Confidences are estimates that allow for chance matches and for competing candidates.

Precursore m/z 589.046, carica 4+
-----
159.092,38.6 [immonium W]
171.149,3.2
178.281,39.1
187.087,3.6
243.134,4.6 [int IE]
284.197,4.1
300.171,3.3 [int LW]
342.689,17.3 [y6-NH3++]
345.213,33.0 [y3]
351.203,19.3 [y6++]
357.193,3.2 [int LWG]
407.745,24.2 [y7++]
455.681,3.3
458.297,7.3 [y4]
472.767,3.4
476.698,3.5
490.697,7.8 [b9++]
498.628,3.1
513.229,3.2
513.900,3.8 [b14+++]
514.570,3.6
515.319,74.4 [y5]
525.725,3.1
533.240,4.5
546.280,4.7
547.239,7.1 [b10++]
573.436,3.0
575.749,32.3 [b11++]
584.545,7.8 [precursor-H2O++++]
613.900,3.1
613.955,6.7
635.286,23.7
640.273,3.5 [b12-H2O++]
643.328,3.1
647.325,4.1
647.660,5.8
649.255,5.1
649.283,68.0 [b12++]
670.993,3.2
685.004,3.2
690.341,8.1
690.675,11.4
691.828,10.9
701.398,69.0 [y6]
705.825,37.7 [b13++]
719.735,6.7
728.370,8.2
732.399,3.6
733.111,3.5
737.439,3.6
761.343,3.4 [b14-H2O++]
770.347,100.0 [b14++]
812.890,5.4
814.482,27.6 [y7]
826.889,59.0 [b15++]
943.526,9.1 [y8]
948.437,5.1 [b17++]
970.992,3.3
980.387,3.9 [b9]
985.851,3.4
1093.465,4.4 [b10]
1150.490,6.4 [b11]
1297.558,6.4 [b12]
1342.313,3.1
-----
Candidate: DDAFDHHAAIGFIELWGLPTK
Certainty: 0.99
Alternatives: none
Calculated mass: 2352.1539 Da
Cleavages seen: 10 of 20
Protein match: Argininosuccinate synthase (argG, O34347)
Protein positions: 370-390
Residues the ladder does not order: D1-A9, P19-K21

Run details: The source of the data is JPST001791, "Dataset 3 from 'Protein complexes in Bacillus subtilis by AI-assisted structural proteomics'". The origin of the sample is Bacillus subtilis subsp. subtilis str. 168. Recorded for this sample: strain: 168; material: cells, soluble proteome; treatment: in-cell crosslinking with DSSO; extract: crosslinked peptides enriched by cation exchange and size exclusion chromatography. The protease here was trypsin. For these measurements the instrument was Orbitrap Fusion Lumos.